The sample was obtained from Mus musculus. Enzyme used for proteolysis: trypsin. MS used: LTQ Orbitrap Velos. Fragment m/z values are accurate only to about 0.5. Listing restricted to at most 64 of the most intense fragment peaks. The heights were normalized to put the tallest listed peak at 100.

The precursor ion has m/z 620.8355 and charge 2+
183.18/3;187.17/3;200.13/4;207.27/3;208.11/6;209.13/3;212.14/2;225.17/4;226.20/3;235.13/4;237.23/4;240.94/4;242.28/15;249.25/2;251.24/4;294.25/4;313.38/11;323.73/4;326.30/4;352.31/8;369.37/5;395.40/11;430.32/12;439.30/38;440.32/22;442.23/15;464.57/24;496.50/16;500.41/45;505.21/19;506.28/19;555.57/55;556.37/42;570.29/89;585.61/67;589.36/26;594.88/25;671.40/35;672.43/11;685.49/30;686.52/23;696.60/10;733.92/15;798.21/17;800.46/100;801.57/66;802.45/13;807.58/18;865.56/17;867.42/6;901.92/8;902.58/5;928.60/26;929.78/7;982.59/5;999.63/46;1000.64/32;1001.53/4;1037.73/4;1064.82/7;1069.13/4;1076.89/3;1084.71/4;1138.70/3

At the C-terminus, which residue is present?
It is arginine (R).

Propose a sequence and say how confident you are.
LQAKDDQGPIR
Assignment confidence: 99%

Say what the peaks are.
225.17 [b2-NH3], 242.28 [b2], 313.38 [b3], 442.23 [y4], 500.41 [y9++], 570.29 [y5], 671.40 [b6], 672.43 [b6 13C], 685.49 [y6], 800.46 [y7], 801.57 [y7 13C], 928.60 [y8], 929.78 [y8 13C], 982.59 [y9-NH3], 999.63 [y9], 1000.64 [y9 13C]